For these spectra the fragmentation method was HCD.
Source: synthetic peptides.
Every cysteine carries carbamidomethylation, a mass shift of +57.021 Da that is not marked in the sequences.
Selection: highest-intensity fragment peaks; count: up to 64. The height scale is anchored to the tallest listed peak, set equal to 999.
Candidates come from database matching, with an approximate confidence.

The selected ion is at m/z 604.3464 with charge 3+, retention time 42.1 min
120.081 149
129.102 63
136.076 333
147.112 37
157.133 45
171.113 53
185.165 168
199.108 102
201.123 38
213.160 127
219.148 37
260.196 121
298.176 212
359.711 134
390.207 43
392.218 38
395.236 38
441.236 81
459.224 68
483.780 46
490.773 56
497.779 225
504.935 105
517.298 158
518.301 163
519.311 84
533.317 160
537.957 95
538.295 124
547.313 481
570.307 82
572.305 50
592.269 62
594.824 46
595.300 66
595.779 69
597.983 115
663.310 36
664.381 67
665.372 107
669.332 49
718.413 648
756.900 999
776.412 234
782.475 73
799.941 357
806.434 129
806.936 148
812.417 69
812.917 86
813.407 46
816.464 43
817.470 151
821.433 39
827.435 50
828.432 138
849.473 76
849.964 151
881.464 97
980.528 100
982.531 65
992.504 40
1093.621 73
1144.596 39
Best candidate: IVGKHSVCLVPFVDIK
Confidence: 90%
Modified residues: only the fixed ones
Calculated monoisotopic mass: 1810.0175 Da
Explained intensity: 41%
Residues the ladder does not order: G3-C8, P11-D14
Peak annotations:
* 718.413 = y6
* 547.313 = b10++
* 799.941 = y14++
* 776.412 = b14++
* 497.779 = b9++
* 185.165 = a2
* 518.301 = b5-NH3
* 120.081 = imm(F)
* 359.711 = y6++
* 213.160 = b2
* 260.196 = y2
* 881.464 = b8
* 441.236 = b8++
* 849.473 = y15++
* 1093.621 = b10
* 459.224 = internal PFVD
* 129.102 = y1-H2O
* 572.305 = internal PFVDI
* 147.112 = y1